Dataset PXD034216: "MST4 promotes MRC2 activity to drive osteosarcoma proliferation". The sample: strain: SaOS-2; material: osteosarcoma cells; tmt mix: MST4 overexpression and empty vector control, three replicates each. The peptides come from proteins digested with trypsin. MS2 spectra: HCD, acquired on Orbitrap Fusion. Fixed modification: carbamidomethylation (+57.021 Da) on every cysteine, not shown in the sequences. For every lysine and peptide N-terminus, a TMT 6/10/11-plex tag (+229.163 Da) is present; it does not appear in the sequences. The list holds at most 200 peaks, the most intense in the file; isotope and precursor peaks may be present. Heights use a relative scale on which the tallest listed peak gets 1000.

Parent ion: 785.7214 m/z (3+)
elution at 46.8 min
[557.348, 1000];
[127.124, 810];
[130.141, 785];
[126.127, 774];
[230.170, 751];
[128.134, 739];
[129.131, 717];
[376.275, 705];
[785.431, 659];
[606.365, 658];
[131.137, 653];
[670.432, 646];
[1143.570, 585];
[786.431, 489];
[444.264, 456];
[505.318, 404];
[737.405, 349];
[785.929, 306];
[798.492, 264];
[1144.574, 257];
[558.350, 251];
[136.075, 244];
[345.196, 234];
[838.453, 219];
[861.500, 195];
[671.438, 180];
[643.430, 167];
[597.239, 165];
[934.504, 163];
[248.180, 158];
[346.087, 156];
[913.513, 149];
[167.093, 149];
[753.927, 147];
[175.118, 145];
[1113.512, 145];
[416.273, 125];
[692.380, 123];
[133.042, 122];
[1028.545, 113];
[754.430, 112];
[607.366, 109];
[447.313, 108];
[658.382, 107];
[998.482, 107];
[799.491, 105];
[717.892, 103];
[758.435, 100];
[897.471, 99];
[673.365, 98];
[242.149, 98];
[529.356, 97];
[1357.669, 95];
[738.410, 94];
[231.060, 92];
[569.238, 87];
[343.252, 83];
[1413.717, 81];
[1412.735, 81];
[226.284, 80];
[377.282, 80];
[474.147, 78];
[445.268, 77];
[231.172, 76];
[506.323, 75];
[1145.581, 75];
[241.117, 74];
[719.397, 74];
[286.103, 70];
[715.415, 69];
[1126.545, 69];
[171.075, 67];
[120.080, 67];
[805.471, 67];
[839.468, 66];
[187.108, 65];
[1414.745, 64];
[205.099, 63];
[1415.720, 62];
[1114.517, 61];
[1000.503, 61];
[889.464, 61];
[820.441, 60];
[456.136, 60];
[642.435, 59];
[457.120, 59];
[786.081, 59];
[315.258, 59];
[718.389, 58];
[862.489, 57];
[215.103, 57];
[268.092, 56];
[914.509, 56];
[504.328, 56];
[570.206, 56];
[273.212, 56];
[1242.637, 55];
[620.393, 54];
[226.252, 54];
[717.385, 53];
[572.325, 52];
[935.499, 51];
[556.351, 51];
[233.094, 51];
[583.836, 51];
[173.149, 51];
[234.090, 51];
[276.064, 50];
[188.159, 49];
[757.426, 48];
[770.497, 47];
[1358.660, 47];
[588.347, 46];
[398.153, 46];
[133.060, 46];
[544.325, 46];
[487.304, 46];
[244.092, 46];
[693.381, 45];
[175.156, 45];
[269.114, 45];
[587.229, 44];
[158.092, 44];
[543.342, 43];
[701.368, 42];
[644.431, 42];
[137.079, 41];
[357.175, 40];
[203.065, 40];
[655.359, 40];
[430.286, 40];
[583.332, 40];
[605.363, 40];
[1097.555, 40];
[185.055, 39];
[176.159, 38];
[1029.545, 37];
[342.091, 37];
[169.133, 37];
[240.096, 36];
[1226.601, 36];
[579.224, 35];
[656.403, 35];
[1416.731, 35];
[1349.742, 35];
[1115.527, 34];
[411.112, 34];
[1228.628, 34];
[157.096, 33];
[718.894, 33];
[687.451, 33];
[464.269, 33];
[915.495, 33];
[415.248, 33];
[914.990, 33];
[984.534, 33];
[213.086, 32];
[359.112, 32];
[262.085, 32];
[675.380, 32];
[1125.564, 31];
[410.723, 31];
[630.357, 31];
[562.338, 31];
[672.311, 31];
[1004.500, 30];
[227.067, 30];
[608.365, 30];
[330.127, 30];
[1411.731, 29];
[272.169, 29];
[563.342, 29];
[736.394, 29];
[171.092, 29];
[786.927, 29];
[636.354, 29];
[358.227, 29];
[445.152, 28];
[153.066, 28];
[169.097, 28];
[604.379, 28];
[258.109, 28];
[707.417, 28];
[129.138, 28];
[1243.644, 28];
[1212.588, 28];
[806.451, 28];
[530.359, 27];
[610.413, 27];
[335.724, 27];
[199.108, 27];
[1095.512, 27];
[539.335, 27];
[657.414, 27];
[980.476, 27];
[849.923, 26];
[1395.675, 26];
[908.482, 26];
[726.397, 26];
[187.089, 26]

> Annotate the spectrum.
376.28 y1 +K
505.32 y2 +E
606.37 y3 +T
737.41 y4 +M
838.45 y5 +T
998.48 y6 +C
1113.51 y7 +D
1212.59 y8 +V
345.20 b1 +D
444.26 b2 +V
557.35 b3 +I
670.43 b4 +L
798.49 b5 +Q
913.51 b6 +D
1028.55 b7 +D
1143.57 b8 +D
1242.64 b9 +V
1357.67 b10 +D
487.30 y2-H2O
719.40 y4-H2O
820.44 y5-H2O
410.72 y5-H2O^2
980.48 y6-H2O
539.34 b3-H2O
1125.56 b8-H2O
1126.55 b8-NH3
416.27 a2
529.36 a3
642.44 a4
770.50 a5
187.11 internal-DV-CO
203.07 internal-DD-CO
205.10 internal-TM-CO
215.10 internal-DV
231.06 internal-DD
233.09 internal-TM
234.09 internal-CT-CO
242.15 internal-LQ
244.09 internal-QD
262.09 internal-CT
276.06 internal-DC
330.13 internal-DDV
346.09 internal-DDD
357.18 internal-LQD
474.15 internal-QDDD
133.04 C(cam) immonium
230.17 whole tag
126.13 reporter ion
127.12 reporter ion
128.13 reporter ion
129.13 reporter ion
129.14 reporter ion
130.14 reporter ion
131.14 reporter ion
231.17 whole tag 13C
445.27 b2 13C
506.32 y2 13C
530.36 a3 13C
558.35 b3 13C
607.37 y3 13C
608.37 y3 13C2
671.44 b4 13C
738.41 y4 13C
799.49 b5 13C
914.51 b6 13C
1029.55 b7 13C
1114.52 y7 13C
1115.53 y7 13C2
1144.57 b8 13C
1145.58 b8 13C2
1243.64 b9 13C

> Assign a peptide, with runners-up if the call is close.
DVILQDDDVDCTMTEK (confident)

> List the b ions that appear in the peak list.
b1, b2, b3, b4, b5, b6, b7, b8, b9 and b10.

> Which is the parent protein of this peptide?
Protein kinase C epsilon type (PRKCE, Q02156), residues 442 to 457.